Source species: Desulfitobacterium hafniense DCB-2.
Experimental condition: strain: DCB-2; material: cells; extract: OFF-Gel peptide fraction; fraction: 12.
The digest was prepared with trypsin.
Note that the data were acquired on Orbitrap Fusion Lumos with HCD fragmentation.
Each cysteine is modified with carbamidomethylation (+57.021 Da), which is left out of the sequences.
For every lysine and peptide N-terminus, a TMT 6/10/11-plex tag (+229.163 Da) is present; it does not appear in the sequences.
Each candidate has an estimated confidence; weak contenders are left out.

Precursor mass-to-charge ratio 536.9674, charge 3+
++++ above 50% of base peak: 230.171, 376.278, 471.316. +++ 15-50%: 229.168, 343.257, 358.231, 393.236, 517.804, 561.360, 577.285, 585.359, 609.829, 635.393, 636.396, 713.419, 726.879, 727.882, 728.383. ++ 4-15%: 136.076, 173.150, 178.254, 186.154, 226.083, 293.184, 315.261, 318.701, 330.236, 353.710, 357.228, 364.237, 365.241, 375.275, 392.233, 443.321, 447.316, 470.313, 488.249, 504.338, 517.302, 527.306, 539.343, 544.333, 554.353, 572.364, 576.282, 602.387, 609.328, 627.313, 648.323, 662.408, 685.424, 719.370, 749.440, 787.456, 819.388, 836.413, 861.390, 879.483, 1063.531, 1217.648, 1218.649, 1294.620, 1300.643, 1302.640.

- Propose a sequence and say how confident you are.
  LQNQM(+15.99)STGQK [0.99]

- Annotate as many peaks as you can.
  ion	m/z
whole tag	230.171
y1	376.278
b2	471.316
y3	561.360
b4	713.419
b3	585.359
b1	343.257
y5	749.440
y3-NH3	544.333
y4	662.408
a2	443.321
y2	504.338
a4	685.424
a1	315.261